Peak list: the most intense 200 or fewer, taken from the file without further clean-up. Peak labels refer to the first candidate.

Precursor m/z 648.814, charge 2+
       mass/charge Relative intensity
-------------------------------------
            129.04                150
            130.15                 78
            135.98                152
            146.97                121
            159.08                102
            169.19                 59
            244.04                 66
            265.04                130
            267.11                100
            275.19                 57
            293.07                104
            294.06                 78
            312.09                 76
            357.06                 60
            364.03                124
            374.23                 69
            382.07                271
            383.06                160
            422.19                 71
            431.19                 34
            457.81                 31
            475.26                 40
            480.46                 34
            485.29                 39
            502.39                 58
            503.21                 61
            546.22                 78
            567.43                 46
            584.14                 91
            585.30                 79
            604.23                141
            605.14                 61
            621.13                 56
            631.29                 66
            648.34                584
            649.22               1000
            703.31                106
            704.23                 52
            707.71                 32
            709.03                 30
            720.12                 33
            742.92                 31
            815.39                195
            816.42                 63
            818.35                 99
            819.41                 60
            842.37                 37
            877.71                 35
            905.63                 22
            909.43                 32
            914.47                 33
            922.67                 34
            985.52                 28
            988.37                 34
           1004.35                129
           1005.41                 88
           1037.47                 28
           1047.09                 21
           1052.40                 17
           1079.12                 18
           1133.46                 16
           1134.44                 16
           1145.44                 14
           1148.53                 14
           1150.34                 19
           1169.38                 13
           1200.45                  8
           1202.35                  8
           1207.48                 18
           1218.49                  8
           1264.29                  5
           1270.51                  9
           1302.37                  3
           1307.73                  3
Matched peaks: 146.97 -> y1 | 374.23 -> y3 | 503.21 -> y4 | 604.23 -> y5 | 703.31 -> y6 | 818.35 -> y7 | 1004.35 -> y8 | 567.43 -> y9^2 | 293.07 -> b2 | 1150.34 -> b9 | 129.04 -> y1-H2O | 357.06 -> y3-NH3 | 265.04 -> a2 | 159.08 -> W immonium | 605.14 -> y5+i | 704.23 -> y6+i | 819.41 -> y7+i | 1005.41 -> y8+i
Candidates:
1. YEWDVTEARK (0.99)
Molecular formula: C58H85N15O19
Theoretical neutral mass: 1295.6146 Da
Intensity explained: 27%
Cleavages seen: 8 of 9
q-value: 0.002
Residues the ladder does not order: A8-R9

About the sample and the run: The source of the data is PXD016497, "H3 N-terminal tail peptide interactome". organism=Xenopus laevis. Conditions of this sample: material: egg extract; extract: biotinylated H3.3 N-terminal tail peptide pull-down, streptavidin beads. Cleavage enzyme: trypsin. Note that the data were acquired on Orbitrap Fusion with HCD fragmentation. Fragment masses are of low resolution, good to about 0.5 m/z.